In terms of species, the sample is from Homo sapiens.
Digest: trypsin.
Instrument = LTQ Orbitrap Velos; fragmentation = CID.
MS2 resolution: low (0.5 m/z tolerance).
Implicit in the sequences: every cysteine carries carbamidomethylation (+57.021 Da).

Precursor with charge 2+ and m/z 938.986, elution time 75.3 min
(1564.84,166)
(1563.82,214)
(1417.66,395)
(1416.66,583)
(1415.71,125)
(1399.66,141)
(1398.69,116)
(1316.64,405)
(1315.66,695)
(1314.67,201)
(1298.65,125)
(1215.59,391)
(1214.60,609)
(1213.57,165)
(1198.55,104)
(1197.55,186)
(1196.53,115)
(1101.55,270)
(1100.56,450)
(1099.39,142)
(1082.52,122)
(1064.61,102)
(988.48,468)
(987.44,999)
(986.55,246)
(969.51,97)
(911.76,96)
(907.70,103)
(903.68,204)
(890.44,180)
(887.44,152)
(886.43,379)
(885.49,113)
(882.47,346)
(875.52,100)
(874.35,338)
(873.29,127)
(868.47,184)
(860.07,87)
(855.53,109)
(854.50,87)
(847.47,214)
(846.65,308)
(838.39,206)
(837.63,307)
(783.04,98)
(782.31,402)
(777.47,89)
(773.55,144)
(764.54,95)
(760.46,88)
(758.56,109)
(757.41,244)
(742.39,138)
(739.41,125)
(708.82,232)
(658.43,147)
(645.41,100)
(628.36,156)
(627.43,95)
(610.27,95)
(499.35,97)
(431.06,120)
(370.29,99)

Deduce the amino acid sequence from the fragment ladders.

Neutral precursor mass: 1875.957 Da, from m/z 938.986 at charge 2+.

We read the y series from the C-terminus, starting from water plus a proton (19.018):
y 370.29: +351.27 = unidentified residues
y 499.35: +129.06 = E
y 628.36: +129.01 = E
y 757.41: +129.05 = E
y 886.43: +129.02 = E
y 987.44: +101.01 = T
y 1100.56: +113.12 = L/I
y 1214.60: +114.04 = N
y 1315.66: +101.06 = T
y 1416.66: +101.00 = T
y 1563.82: +147.16 = F
Remainder from the last y ion to MH+: 313.14 = unidentified residues

b ladder (N-terminus first), start = proton (1.007):
b 777.47: +776.46 = unidentified residues
b 890.44: +112.97 = L/I

Combined: <313.14>FTTNLTEEEE<351.27>. These steps give only the mass of each gap. Mass does not tell L from I, so L stands for either.

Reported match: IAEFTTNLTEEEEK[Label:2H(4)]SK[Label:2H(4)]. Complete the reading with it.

313.14: IAE, 313.164 by calculation
351.27: K[Label:2H(4)]SK[Label:2H(4)], 351.272 by calculation
Total: 1875.955 Da calculated, 1875.957 Da from the precursor.

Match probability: 0.99
Fragment ions:
- y3, 370.29
- y4, 499.35
- y5, 628.36
- y11^2+, 658.43
- y12^2+, 708.82
- y6-H2O, 739.41
- y6, 757.41
- y6 M+1, 758.56
- b7-NH3, 760.46
- b7, 777.47
- y13^2+, 782.31
- y7-H2O, 868.47
- y15^2+, 882.47
- y7, 886.43
- y7 M+1, 887.44
- b8, 890.44
- y8-H2O, 969.51
- y8, 987.44
- y8 M+1, 988.48
- y9-H2O, 1082.52
- y9, 1100.56
- y9 M+1, 1101.55
- y10-NH3, 1197.55
- y10-NH3 M+1, 1198.55
- y10, 1214.60
- y10 M+1, 1215.59
- y11-NH3, 1298.65
- y11, 1315.66
- y11 M+1, 1316.64
- y12-H2O, 1398.69
- y12-NH3, 1399.66
- y12, 1416.66
- y12 M+1, 1417.66
- y13, 1563.82
- y13 M+1, 1564.84